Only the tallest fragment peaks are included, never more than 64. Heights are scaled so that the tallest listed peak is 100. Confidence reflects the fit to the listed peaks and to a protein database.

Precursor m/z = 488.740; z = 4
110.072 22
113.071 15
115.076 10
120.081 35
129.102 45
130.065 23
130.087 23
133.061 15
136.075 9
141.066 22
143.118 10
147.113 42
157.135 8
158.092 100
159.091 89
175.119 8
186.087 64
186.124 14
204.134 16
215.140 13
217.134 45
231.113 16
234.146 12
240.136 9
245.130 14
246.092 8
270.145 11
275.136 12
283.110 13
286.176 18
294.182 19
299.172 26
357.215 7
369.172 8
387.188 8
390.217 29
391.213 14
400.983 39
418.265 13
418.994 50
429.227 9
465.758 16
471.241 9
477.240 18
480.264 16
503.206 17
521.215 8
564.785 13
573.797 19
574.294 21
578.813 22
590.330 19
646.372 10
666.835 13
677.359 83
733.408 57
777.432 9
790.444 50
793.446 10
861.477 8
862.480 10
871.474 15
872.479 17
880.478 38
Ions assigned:
imm. H	110.072
imm. F	120.081
y1-H2O	129.102
y1-NH3	130.087
y1	147.113
imm. W	159.091
y3^2+	204.134
y2	294.182
EKE internal	387.188
y7^2+	465.758
b4-H2O	503.206
b4	521.215
y9-H2O^2+	564.785
y9^2+	573.797
y9^2+ 13C	574.294
y10^2+	666.835
y6	793.446
ID: QFMNVWTDHEKEIFK
Chance of being right: 99%
Also possible: none
PTMs: none
Formula: C90H130N22O25S
Monoisotopic mass: 1950.9298 Da
Share of listed intensity explained: 29%
Bond coverage: 8 of 14
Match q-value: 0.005
Residues whose order the peaks leave open: Q1-N4, T7-D8, E10-E12
Looks chimeric with: NALSSLWGK (2+, m/z 488.27): b2 186.087, b3 299.172, y3 390.217, y5 590.330, y6 677.359, y7 790.444

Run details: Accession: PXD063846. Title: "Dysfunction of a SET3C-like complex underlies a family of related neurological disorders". In terms of species, the sample is from Mus musculus. Experimental condition: strain: Flp-In T-REx 293; material: cells; genotype: TBLR1 knockout; treatment: bait: wild-type TBLR1-mCherry. The proteins had been digested by trypsin. Note that fragmentation was by HCD.